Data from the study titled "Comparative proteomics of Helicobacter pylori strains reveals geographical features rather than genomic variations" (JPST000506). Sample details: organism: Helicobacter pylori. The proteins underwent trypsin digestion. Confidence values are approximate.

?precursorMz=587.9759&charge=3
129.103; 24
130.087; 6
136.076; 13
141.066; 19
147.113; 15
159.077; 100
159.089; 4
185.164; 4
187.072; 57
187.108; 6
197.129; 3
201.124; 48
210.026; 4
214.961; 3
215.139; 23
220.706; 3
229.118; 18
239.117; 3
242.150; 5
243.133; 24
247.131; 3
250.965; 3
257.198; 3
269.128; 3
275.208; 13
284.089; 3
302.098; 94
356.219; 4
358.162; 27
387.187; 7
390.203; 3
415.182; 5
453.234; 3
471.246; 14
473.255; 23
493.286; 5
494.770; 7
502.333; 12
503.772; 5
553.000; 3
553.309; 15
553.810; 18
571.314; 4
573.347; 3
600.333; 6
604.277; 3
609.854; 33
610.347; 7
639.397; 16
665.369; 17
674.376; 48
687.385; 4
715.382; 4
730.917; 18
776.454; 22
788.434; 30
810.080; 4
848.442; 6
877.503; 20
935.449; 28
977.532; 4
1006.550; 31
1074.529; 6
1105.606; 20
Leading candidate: DADIEIVETHHNLKK (near certain)
Modifications: none
Elemental formula: C76H124N22O26
Monoisotopic mass: 1760.9057 Da
Backbone bonds with an ion: 12 of 14
Order taken from the database: D1-A2, N12-L13
Assigned peaks: {"y1": 147.113, "y2": 275.208, "y4": 502.333, "y5": 639.397, "y6": 776.454, "y7": 877.503, "y8": 1006.550, "y8^2": 503.772, "y9": 1105.606, "y9^2": 553.309, "y10^2": 609.854, "y11^2": 674.376, "y12^2": 730.917, "y13^2": 788.434, "b2": 187.072, "b3": 302.098, "b4": 415.182, "y1-H2O": 129.103, "y1-NH3": 130.087, "y2-H2O": 257.198, "y8-H2O^2": 494.770, "y11-H2O^2": 665.369, "b3-H2O": 284.089, "a2": 159.077, "a4": 387.187, "internal-DI-CO": 201.124, "internal-IE-CO": 215.139, "internal-DI": 229.118, "internal-IE": 243.133, "internal-IEI": 356.219, "internal-DIE": 358.162, "internal-DIEI": 471.246, "internal-HNLK": 493.286, "y9^2 13C": 553.810}